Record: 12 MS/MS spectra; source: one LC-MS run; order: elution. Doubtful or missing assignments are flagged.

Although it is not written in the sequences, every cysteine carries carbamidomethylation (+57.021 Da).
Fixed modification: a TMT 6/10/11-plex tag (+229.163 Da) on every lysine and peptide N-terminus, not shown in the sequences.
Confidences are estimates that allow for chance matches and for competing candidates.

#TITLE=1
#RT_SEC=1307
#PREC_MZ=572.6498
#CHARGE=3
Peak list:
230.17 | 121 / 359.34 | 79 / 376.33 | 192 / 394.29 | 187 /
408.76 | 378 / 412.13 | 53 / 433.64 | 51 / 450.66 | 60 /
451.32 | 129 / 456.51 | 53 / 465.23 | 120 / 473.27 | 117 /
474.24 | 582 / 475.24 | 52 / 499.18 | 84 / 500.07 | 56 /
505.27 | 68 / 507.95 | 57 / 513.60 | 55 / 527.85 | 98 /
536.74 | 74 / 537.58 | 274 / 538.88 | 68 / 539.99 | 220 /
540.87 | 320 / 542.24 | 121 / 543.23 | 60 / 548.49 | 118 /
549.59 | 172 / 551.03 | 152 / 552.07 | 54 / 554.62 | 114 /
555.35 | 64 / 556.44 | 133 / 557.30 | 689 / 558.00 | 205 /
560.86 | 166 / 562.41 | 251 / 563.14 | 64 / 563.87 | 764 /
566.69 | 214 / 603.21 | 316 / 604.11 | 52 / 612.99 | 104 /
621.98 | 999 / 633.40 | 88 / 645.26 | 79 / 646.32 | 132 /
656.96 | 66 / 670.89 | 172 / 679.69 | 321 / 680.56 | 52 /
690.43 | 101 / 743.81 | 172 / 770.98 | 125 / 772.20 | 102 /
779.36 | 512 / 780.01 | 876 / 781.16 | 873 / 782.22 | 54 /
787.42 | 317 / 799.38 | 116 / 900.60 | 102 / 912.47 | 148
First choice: EDEGRLPGAGEK
Probability: 99%
Peak assignments:
621.98  y(10)++
557.30  y(9)++
474.24  b(2)
408.76  b(5)++
679.69  y(11)++
787.42  y(6)
603.21  b(3)
562.41  y(3)
566.69  precursor-H2O+++
376.33  y(1)
394.29  y(6)++
912.47  b(6)-NH3
542.24  b(8)++
465.23  b(6)++
548.49  y(9)-H2O++
799.38  b(5)-NH3
612.99  y(10)-H2O++
900.60  y(7)
690.43  y(5)
633.40  y(4)
505.27  y(2)
604.11  b(3) 13C
475.24  b(2) 13C

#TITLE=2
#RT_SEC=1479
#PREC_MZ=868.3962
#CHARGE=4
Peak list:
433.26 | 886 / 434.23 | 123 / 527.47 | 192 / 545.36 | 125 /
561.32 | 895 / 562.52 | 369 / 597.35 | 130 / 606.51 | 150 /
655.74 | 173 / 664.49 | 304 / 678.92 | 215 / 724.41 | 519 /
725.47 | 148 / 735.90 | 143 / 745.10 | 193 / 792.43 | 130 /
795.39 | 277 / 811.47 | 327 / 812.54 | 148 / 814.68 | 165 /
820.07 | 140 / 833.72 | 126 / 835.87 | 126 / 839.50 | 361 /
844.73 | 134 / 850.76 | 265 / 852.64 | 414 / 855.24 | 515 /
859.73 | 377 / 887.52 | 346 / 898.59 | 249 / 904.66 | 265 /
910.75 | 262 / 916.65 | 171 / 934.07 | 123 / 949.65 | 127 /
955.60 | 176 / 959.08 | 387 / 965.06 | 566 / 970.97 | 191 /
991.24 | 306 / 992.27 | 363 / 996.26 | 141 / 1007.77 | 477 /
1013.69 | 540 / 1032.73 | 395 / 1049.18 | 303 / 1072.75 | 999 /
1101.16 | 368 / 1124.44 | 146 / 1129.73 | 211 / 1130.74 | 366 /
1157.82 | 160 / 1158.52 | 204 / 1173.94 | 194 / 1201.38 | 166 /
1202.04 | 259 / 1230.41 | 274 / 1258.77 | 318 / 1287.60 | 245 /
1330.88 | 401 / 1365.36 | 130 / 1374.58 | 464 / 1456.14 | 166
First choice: SGGNSYGSGGASYNPGSHGGYGGGSGGGSSYQGK
Probability: 99%
Peak assignments:
1072.75  b(21)++
561.32  y(3)
433.26  y(2)
724.41  y(4)
1374.58  b(13)
1330.88  b(29)++
1101.16  b(22)++
1130.74  y(22)++
992.27  y(20)++
811.47  y(5)
1258.77  b(27)++
991.24  b(20)++
664.49  y(13)++
1049.18  y(21)++
795.39  b(6)
1230.41  b(26)++
898.59  y(6)
1129.73  b(23)++
1173.94  y(23)++
955.60  y(7)
725.47  y(4) 13C
812.54  y(5) 13C
1124.44  b(11)
844.73  y(26)+++
545.36  b(4)
934.07  b(18)++
434.23  y(2) 13C

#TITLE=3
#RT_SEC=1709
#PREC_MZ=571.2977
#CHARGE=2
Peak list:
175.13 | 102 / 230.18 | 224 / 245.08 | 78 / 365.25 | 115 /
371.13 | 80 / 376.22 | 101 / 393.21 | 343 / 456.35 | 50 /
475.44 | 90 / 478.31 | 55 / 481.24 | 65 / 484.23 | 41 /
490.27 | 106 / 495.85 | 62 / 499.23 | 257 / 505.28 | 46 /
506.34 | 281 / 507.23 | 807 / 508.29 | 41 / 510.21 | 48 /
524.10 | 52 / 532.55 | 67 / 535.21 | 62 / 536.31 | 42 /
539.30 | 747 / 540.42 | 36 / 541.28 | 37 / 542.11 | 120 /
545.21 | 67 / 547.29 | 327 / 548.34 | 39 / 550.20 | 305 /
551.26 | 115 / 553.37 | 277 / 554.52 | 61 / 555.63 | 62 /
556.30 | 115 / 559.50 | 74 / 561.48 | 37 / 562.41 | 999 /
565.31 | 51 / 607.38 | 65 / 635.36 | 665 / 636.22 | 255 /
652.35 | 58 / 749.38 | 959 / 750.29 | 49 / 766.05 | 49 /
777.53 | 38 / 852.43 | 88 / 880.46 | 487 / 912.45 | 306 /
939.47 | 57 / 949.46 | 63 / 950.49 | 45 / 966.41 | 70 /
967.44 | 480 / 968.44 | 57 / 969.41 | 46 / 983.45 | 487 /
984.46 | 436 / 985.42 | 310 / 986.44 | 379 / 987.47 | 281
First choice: YIENMSR
Probability: 99%
Peak assignments:
562.41  precursor-H2O++
749.38  y(6)
507.23  y(4)
635.36  b(3)
880.46  b(5)
967.44  b(6)
393.21  y(3) or b(1)
506.34  b(2)
365.25  a(1)
490.27  y(4)-NH3
175.13  y(1)
376.22  y(3)-NH3
852.43  a(5)
607.38  a(3)
949.46  b(6)-H2O
939.47  a(6)
968.44  b(6) 13C
478.31  a(2)
750.29  y(6) 13C
508.29  y(4) 13C

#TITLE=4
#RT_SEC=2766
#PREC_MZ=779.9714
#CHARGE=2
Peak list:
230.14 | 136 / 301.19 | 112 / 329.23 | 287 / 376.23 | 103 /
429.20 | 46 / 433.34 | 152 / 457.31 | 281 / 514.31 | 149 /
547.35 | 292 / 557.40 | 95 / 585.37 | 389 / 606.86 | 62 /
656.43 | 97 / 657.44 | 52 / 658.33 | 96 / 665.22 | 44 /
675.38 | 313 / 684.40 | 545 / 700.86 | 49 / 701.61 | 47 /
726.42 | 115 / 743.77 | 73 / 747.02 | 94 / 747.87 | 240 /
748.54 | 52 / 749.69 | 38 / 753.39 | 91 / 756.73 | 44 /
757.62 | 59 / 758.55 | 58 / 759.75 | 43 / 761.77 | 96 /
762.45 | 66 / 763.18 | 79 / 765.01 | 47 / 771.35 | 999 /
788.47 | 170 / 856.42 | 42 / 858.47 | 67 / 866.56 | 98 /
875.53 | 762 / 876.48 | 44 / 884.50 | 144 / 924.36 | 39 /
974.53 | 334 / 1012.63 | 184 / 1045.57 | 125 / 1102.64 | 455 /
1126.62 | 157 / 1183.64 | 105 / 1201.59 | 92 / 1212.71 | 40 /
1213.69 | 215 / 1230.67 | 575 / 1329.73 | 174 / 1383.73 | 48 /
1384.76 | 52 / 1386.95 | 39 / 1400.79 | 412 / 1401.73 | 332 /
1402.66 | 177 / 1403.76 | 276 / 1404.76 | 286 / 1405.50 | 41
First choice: VQGAVSLQNGK
Probability: 99%
Peak assignments:
875.53  y(6)
1230.67  y(10)
684.40  b(5)
1102.64  y(9)
585.37  b(4)
974.53  y(7)
675.38  y(4)
547.35  y(3)
329.23  b(1)
457.31  b(2)
1213.69  y(10)-NH3
1012.63  b(8)
788.47  y(5)
1126.62  b(9)
433.34  y(2)
514.31  b(3)
884.50  b(7)
1045.57  y(8)
301.19  a(1)
1183.64  b(10)
376.23  y(1)
866.56  b(7)-H2O
656.43  a(5)
658.33  y(4)-NH3
557.40  a(4)
753.39  b(6)-H2O
858.47  y(6)-NH3
606.86  y(10)-H2O++
876.48  y(6) 13C
1212.71  y(10)-H2O

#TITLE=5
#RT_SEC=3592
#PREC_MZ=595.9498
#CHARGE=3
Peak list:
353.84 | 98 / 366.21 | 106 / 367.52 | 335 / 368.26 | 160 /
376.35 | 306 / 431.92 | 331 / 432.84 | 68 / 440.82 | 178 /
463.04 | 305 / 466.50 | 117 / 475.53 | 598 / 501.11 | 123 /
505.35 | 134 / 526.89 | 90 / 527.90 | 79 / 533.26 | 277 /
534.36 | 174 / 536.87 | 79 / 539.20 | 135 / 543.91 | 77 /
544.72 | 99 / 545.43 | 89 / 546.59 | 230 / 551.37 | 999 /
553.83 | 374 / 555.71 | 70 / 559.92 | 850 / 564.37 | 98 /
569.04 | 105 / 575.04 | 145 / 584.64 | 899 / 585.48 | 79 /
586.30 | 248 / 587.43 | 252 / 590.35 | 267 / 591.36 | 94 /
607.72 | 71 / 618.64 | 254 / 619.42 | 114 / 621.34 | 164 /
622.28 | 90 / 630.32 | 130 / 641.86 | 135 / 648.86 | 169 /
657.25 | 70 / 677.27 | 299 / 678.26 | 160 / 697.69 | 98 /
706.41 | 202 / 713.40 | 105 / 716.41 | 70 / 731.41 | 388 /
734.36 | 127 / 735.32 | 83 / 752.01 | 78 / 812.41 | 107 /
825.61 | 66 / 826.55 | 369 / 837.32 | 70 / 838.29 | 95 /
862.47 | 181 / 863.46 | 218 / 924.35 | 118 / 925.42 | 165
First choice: LM[Oxidation]MLQSCSGPTCR
Probability: 50%
Next best: LMM[Oxidation]LQSCSGPTCR (prob. 35%)
The peaks do not settle the modification site.
Peak assignments (best match):
475.53  b(6)++
463.04  y(8)++
677.27  y(6)
533.26  y(4)
862.47  b(5)
648.86  y(11)++
621.34  b(3)
678.26  y(6) 13C
734.36  b(4)
924.35  y(8)
526.89  y(9)++
837.32  y(7)
716.41  b(4)-H2O

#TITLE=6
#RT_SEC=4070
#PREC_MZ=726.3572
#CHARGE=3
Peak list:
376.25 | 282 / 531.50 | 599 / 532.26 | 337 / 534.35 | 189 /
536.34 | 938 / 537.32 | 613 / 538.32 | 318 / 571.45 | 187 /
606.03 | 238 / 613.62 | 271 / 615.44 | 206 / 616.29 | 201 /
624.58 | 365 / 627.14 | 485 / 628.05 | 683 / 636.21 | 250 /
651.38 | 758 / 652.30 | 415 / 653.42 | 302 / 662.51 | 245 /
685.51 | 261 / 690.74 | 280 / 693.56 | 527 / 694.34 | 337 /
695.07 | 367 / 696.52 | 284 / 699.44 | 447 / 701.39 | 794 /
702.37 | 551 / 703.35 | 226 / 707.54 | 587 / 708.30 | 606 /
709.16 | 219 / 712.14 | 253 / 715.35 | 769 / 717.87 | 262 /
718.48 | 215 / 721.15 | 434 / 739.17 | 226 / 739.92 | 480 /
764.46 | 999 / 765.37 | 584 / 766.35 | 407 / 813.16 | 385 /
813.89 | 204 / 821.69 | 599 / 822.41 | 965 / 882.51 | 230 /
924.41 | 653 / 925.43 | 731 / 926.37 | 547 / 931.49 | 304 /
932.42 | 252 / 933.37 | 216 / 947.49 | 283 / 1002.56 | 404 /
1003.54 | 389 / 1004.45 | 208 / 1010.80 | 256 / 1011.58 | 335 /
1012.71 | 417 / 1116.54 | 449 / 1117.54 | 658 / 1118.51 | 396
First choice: WLGDTEANHCLDCK
Probability: 99%
Peak assignments:
764.46  y(4)
536.34  y(2)
701.39  b(4)
651.38  y(3)
924.41  y(5)
531.50  y(11)+++ or y(6)++
821.69  b(12)++
707.54  b(10)++
765.37  y(4) 13C
1116.54  b(8)
652.30  y(3) 13C
1002.56  b(7)
931.49  b(6)
376.25  y(1)
739.17  y(10)++

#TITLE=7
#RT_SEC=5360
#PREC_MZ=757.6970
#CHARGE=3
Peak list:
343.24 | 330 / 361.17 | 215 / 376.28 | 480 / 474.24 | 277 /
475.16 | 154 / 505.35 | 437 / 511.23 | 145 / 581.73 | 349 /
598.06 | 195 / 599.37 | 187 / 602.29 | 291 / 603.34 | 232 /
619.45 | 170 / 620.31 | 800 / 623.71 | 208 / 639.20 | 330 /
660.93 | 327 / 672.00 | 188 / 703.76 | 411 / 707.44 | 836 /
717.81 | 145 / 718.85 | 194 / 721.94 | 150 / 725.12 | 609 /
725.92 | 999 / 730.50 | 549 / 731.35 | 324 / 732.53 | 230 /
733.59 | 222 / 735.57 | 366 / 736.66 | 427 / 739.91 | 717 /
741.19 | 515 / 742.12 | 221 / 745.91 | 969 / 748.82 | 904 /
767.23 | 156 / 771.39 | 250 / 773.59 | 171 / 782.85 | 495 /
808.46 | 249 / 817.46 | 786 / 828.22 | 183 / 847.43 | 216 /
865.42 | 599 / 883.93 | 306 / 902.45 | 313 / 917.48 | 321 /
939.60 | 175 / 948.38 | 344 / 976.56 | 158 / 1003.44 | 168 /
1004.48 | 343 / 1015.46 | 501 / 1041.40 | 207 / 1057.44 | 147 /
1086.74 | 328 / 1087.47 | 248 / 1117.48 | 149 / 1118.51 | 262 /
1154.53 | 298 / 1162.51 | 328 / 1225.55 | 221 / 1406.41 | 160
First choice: IPDSEMLM[Oxidation]DEGTSDEK
Probability: 95%
Peak assignments:
707.44  y(4)
620.31  y(3)
817.46  b(13)-H2O++
865.42  y(6)
1015.46  b(7)
782.85  b(12)++
376.28  y(1)
505.35  y(2)
703.76  b(10)++
581.73  b(8)++
948.38  b(15)++
343.24  b(1)
639.20  b(9)++
1162.51  b(8)
902.45  b(6)
883.93  b(14)++
602.29  y(3)-H2O
771.39  b(5)
808.46  y(5)
847.43  y(6)-H2O
939.60  b(15)-H2O++
976.56  y(7)-H2O

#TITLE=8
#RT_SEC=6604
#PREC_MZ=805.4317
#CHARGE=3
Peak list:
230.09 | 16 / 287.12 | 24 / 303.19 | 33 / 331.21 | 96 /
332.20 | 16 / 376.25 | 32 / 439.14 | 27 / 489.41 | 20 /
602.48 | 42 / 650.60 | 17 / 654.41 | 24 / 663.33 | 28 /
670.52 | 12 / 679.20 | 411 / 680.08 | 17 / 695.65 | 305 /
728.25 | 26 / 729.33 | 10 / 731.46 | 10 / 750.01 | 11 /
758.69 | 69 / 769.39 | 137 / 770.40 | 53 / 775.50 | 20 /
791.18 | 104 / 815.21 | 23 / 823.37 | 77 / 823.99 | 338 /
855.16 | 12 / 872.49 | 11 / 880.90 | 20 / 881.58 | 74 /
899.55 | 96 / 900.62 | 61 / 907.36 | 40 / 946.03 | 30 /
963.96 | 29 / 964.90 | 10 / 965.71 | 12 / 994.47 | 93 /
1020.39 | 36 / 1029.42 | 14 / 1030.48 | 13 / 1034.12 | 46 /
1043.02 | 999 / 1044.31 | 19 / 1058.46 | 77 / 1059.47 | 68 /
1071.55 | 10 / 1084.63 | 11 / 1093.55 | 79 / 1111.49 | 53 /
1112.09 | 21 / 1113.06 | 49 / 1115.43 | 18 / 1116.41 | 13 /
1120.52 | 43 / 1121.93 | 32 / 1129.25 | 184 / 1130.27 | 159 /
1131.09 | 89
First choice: TPPEDCEGPFRPAEILK
Probability: 99%
Peak assignments:
1043.02  y(16)++
679.20  y(10)++
695.65  y(16)+++
769.39  b(5)
331.21  b(1)
899.55  y(6)
994.47  y(15)++
1058.46  b(7)
823.37  y(12)++
881.58  y(6)-H2O
900.62  y(6) 13C
770.40  b(5) 13C
602.48  y(3)
303.19  a(1)
376.25  y(1)
654.41  b(4)
489.41  y(2)
880.90  y(13)++
1115.43  b(8)
1116.41  b(8) 13C

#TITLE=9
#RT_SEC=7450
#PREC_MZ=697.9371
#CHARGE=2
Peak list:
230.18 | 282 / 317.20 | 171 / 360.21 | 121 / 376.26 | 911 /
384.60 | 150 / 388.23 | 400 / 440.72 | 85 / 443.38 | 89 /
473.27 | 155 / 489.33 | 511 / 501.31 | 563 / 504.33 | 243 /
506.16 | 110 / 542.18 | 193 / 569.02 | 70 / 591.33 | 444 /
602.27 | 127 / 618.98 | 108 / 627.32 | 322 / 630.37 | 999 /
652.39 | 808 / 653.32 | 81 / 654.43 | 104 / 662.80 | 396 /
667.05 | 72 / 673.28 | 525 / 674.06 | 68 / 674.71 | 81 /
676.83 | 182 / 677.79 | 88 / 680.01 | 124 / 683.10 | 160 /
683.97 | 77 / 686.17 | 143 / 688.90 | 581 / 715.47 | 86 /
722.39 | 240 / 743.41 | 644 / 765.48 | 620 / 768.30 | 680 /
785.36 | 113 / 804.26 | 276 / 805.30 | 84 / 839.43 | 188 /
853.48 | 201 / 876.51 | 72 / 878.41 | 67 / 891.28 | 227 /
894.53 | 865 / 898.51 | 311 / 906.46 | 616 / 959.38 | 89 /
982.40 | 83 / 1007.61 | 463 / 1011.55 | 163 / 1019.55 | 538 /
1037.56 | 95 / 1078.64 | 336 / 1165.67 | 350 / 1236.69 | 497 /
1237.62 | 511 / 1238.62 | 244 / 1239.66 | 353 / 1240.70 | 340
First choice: SAIEIYLK
Probability: 99%
Peak assignments:
630.37  b(4)
376.26  y(1)
894.53  y(5)
652.39  y(3)
743.41  b(5)
765.48  y(4)
906.46  b(6)
688.90  precursor-H2O++
501.31  b(3)
1019.55  b(7)
489.33  y(2)
1007.61  y(6)
388.23  b(2)
1078.64  y(7)
504.33  y(6)++
317.20  b(1)
473.27  a(3)
360.21  a(2)
715.47  a(5)
653.32  y(3) 13C
876.51  y(5)-H2O
878.41  a(6)

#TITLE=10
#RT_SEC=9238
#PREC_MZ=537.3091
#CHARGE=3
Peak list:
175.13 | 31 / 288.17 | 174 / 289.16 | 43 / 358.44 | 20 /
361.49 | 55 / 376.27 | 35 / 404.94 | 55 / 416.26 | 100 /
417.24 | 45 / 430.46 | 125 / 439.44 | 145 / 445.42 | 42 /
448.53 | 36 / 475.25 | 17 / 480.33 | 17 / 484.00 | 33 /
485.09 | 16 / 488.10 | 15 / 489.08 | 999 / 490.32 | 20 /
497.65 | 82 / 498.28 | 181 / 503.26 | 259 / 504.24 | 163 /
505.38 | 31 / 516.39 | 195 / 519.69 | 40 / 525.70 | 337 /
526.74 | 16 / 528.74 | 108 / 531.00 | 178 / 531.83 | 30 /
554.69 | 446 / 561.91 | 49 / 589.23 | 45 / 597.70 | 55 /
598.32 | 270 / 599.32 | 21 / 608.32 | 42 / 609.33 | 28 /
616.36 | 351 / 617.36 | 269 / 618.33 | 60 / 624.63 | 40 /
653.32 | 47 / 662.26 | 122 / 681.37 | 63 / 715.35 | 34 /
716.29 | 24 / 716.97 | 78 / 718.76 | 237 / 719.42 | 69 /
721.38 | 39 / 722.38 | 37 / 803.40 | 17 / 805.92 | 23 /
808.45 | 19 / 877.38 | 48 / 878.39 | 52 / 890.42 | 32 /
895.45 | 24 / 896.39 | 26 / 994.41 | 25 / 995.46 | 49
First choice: SQYLSSVLSQIR
Probability: 99%
Peak assignments:
489.08  b(7)-H2O++
554.69  b(8)++
616.36  y(5)
598.32  y(5)-H2O or b(9)++
503.26  y(4)
718.76  b(11)++
288.17  y(2)
439.44  b(6)-H2O++
662.26  b(10)++
416.26  y(3)
497.65  b(7)++
608.32  b(3)
721.38  b(4)
715.35  y(6)
175.13  y(1)
994.41  b(7)
895.45  b(6)
358.44  y(6)++
808.45  b(5)

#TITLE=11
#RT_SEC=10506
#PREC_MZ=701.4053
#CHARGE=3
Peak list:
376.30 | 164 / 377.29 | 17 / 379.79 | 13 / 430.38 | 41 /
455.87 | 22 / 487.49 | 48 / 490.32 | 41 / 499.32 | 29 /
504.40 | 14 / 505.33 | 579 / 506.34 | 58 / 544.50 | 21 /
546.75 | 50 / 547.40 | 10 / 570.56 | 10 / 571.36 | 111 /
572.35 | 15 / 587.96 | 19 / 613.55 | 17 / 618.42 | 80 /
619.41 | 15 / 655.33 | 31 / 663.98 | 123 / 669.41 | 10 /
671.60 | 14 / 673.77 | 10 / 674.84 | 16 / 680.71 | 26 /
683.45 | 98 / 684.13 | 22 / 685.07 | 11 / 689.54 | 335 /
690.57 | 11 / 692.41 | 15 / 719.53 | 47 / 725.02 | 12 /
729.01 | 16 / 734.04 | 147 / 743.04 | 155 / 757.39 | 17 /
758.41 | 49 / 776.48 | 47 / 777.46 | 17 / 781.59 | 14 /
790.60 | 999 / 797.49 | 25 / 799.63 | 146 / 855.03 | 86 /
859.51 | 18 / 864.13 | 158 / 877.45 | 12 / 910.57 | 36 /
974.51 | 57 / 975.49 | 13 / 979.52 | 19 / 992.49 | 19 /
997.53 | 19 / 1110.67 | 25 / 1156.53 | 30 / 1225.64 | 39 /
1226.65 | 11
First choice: ELVPELSLDTGTLEK
Probability: 99%
Peak assignments:
790.60  b(13)-H2O++
505.33  y(2)
376.30  y(1)
864.13  b(14)++
743.04  b(12)++
734.04  b(12)-H2O++
799.63  b(13)++
663.98  b(10)++
571.36  b(3)
683.45  b(11)-H2O++
855.03  b(14)-H2O++
618.42  y(3)
506.34  y(2) 13C
974.51  y(7)-H2O
546.75  b(8)-H2O++
776.48  y(5)
719.53  y(4)
490.32  b(7)-H2O++
1225.64  b(9)
910.57  b(6)
499.32  b(7)++
1110.67  b(8)
797.49  b(5)
544.50  y(8)-H2O++
377.29  y(1) 13C
777.46  y(5) 13C
572.35  b(3) 13C
619.41  y(3) 13C
975.49  y(7)-H2O 13C
1226.65  b(9) 13C

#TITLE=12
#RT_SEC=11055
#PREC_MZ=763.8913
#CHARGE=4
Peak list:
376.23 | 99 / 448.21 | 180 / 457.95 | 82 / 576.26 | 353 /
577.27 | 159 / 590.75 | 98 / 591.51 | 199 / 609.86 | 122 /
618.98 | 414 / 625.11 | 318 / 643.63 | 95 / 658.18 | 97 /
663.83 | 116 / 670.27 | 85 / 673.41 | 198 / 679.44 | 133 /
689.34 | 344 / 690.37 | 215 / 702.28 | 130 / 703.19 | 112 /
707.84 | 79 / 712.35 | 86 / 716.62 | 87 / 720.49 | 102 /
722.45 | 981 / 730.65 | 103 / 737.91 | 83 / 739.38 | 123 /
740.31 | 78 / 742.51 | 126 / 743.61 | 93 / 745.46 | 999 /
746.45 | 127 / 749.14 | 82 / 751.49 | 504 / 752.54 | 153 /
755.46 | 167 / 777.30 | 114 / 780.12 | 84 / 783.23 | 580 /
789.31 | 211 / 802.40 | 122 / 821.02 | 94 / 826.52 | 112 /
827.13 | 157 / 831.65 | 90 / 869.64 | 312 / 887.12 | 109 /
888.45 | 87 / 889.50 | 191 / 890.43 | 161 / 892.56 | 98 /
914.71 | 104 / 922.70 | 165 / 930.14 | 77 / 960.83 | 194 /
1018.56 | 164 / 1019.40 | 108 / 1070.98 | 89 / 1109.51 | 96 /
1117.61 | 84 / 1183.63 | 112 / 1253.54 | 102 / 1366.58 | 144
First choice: VLSFTHPTSFHSAETYESLLQCLR
Probability: 99%
Peak assignments:
722.45  b(17)+++
751.49  b(18)+++
618.98  y(15)+++
576.26  y(4)
689.34  y(5)
625.11  b(15)+++
889.50  y(7)
448.21  y(3)
1018.56  y(8)
577.27  y(4) 13C
802.40  y(6)
1019.40  y(8) 13C
457.95  b(6)++
707.84  y(18)-H2O+++

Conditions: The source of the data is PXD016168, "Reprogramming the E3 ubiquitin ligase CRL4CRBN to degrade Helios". Derived from Homo sapiens. Recorded for this sample: run type: fraction series; strain: Jurkat; material: cells; health: T-cell acute lymphoblastic leukemia cell line; time: 4 hours; tmt channels: vehicle (DMSO) x3, ALV1 1 µM, ALV2 1 µM; fraction: 4. Digestion protease: trypsin. Instrument: Orbitrap Fusion Lumos, CID. Fragments were measured at unit resolution, so match them within 0.5 m/z.